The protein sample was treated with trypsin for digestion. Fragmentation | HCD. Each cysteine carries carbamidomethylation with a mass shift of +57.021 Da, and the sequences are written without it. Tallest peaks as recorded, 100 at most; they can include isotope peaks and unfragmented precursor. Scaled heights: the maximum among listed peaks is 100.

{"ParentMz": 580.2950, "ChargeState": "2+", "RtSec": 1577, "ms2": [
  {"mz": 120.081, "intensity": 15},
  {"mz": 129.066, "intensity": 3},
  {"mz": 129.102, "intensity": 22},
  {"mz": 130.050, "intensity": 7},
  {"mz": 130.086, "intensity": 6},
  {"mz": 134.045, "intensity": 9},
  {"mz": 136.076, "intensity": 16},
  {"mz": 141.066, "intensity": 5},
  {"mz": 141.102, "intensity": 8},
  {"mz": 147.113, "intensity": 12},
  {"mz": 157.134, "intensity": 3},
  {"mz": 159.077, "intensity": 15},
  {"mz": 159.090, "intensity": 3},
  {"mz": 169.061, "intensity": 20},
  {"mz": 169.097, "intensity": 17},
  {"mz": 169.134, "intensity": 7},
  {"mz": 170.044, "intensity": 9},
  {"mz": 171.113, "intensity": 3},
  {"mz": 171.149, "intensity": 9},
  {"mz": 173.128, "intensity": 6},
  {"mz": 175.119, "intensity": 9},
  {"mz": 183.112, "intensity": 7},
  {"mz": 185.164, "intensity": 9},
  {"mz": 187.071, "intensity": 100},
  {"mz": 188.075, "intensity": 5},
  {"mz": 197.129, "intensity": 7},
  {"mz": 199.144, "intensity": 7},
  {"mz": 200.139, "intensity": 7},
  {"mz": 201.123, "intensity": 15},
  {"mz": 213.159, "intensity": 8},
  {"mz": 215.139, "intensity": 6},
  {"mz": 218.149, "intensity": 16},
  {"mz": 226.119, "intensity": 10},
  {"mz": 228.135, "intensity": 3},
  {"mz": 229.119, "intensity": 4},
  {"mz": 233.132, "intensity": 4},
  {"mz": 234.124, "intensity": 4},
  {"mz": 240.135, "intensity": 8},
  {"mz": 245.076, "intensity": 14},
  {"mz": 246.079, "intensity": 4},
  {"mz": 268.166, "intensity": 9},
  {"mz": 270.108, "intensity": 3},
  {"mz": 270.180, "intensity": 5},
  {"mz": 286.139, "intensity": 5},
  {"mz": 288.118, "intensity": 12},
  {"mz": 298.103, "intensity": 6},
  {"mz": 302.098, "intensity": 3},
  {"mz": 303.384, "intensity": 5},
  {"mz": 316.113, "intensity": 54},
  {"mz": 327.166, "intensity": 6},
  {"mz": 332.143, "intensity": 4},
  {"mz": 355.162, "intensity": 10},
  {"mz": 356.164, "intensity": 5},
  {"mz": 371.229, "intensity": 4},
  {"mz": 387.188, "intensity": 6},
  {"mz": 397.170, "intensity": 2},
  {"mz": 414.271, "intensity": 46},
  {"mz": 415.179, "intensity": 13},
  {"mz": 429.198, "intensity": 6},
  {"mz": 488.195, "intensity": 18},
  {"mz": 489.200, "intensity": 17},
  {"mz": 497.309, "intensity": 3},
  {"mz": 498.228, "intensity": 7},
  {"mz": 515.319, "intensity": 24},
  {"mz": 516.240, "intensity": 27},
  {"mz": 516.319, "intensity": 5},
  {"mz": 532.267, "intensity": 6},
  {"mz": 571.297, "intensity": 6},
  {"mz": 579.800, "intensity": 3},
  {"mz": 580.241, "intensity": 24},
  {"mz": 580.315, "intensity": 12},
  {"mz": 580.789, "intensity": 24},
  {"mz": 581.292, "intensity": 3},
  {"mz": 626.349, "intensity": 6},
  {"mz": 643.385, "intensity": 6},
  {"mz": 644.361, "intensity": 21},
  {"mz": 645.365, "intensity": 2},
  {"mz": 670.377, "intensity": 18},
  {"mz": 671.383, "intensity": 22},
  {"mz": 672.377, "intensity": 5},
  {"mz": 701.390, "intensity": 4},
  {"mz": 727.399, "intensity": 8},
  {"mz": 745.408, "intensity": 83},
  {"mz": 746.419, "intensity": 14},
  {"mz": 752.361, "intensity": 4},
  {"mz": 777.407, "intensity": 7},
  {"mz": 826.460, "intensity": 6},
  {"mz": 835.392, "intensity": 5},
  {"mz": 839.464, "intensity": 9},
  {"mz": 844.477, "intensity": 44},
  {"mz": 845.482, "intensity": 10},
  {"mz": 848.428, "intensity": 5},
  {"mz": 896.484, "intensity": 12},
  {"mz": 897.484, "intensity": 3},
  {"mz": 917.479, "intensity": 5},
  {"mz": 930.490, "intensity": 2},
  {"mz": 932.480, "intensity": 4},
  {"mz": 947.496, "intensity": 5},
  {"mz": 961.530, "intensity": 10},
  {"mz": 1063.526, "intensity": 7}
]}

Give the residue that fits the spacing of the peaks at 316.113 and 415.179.
Measured gap 99.066 versus residue mass 99.068: a match to valine (V).

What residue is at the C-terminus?
Lysine (K)

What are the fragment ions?
187.071 [b2]; 745.408 [y7]; 316.113 [b3]; 414.271 [y4]; 844.477 [y8]; 515.319 [y5]; 129.102 [y1-H2O]; 644.361 [y6]; 169.061 [b2-H2O]; 218.149 [y2]; 201.123 [y2-NH3]; 159.077 [a2]; 415.179 [b4]; 288.118 [a3]; 147.113 [y1]; 845.482 [y8 M+1]; 268.166 [internal PVA]; 727.399 [y7-H2O]; 197.129 [internal PV]; 200.139 [y2-H2O]; 130.050 [b1]; 169.134 [internal PV-CO]; 826.460 [y8-H2O]; 298.103 [b3-H2O]; 130.086 [y1-NH3]; 387.188 [a4]; 429.198 [internal TETP]; 626.349 [y6-H2O]; 188.075 [b2 M+1]; 286.139 [internal GEV]; 516.319 [y5 M+1]; 332.143 [internal TET]; 229.119 [internal EV]; 497.309 [y5-H2O]; 171.113 [internal VA]; 397.170 [b4-H2O]; 645.365 [y6 M+1]

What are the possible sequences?
1. [Acetyl]-SGEVTETPVAK (99%)

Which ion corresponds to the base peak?
The identity of the m/z 187.071 peak is b2: the first 2 residues (SG), charge 1+.

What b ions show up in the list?
b1, b2, b3 and b4.